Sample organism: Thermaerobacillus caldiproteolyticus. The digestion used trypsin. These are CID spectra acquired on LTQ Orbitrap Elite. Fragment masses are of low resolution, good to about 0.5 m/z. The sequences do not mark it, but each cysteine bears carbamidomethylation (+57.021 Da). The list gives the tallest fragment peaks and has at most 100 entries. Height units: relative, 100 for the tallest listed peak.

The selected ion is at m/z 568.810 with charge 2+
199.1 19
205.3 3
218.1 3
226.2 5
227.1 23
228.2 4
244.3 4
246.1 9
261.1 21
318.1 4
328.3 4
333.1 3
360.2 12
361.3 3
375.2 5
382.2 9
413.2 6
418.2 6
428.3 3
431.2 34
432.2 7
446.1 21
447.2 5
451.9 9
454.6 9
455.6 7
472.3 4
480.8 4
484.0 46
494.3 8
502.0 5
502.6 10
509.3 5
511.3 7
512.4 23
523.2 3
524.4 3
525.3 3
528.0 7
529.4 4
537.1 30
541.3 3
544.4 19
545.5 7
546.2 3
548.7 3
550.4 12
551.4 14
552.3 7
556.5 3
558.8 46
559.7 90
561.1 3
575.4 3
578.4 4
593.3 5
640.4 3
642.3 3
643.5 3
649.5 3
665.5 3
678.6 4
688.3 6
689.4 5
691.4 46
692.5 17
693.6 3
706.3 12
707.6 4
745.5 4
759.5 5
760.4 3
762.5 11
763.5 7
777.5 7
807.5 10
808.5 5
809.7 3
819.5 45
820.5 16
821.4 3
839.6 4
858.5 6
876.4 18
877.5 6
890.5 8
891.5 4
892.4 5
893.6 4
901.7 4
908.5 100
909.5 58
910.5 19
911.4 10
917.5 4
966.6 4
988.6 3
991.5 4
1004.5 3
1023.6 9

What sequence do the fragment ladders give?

The uncharged mass of the precursor at m/z 568.810 (2+) is 1135.605 Da.

y-ion ladder, read starting at the C-terminus, from H2O plus a proton (19.018):
y2 261.1: +242.1 = a gap that fits E + L/I, or K/Q + N (order open)
y3 360.2: +99.1 = V
y4 431.2: +71.0 = A
y5 544.4: +113.2 = L/I
y6 691.4: +147.0 = F
y7 762.5: +71.1 = A
y8 819.5: +57.0 = G
y9 966.6: +147.1 = a gap consistent with F, or M(+15.99)
y10 1023.6: +57.0 = G
From the last y ion up to MH+: 113.0 = L/I

b ions in order from the N-terminus, measured from a proton (1.007):
b 318.1: +317.1 = a gap that fits M + W (order open)
b 375.2: +57.1 = G
b 446.1: +70.9 = A
b 593.3: +147.2 = F
b 706.3: +113.0 = L/I
b 777.5: +71.2 = A
b 876.4: +98.9 = V
Subtracting water and the last b ion from MH+: 242.2 = a gap that fits E + L/I, or K/Q + N (order open)

Reading, N- to C-terminus: LG{147.1}GAFLAV{242.1} (unresolved stretches are given as masses). Leu and Ile weigh the same, so both are written L.

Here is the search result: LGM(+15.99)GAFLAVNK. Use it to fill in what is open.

- M(+15.99): calculated 147.035, observed 147.1
- NK: calculated 242.138, observed 242.1
The peptide's calculated mass is 1135.606 Da.

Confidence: 99%
Fragment assignments: prec-18^2 = 559.7 | y6 = 691.4 | y9^2 = 484.0 | y8 = 819.5 | y4 = 431.2 | y10^2 = 512.4 | y2 = 261.1 | b5 = 446.1 | y5 = 544.4 | b9 = 876.4 | y6 M+1 = 692.5 | y8 M+1 = 820.5 | y3 = 360.2 | b7 = 706.3 | y7 = 762.5 | y7^2 = 382.2 | y10 = 1023.6 | b8 = 777.5 | y4 M+1 = 432.2 | y7 M+1 = 763.5 | y5 M+1 = 545.5 | b9 M+1 = 877.5 | b9-18 = 858.5 | b7-18 = 688.3 | b5 M+1 = 447.2 | b6 = 593.3 | b4 = 375.2 | y9 = 966.6 | b3 = 318.1 | y3 M+1 = 361.3